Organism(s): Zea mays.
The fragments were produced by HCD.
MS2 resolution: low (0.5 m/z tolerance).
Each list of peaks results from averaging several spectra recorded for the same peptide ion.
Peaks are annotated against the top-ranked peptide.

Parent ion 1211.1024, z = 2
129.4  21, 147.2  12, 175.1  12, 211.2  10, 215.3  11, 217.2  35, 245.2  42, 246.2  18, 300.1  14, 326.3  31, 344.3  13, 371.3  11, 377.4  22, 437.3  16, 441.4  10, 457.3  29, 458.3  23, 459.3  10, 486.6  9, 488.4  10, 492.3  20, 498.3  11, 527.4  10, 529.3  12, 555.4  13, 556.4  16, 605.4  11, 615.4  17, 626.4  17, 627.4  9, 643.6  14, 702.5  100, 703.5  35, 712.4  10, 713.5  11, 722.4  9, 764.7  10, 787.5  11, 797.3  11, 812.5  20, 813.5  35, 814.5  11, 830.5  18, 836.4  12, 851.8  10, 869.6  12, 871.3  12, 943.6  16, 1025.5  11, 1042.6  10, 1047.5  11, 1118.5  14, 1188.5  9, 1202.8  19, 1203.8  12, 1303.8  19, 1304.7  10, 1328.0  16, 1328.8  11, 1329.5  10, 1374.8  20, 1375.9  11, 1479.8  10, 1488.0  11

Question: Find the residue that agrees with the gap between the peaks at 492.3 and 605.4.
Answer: The difference is 113.1, which corresponds to leucine or isoleucine (L/I), residue mass 113.1.

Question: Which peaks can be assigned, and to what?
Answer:
y1: 147.2
a2: 217.2
b2: 245.2
b3-H2O: 326.3
b3: 344.3
y3: 377.4
b4-NH3: 441.4
b4: 458.3
b4+i: 459.3
y4: 492.3
b5-NH3: 498.3
y5: 605.4
a7: 615.4
b7-NH3: 626.4
y11-H2O²⁺ or b7: 643.6
y6: 702.5
y6+i: 703.5
b8-H2O: 712.4
b8-NH3: 713.5
b9: 787.5
y7-H2O: 812.5
y7-NH3: 813.5
y7-NH3+i: 814.5
y7: 830.5
y8: 943.6
y9: 1042.6
b11: 1047.5
b12: 1118.5
y11: 1303.8
y11+i: 1304.7
y12: 1374.8
y12+i: 1375.9
y13: 1488.0

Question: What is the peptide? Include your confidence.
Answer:
1) PFVNGGASGM(ox)LATC(cam)VIQPIDMVK - 99%

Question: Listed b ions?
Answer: b2, b3, b4, b9, b11 and b12.

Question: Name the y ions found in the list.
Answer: y1, y3, y4, y5, y6, y7, y8, y9, y11, y12 and y13.

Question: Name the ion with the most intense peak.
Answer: The peak at m/z 702.5 is y6: the last 6 residues (PIDMVK), charge 1+.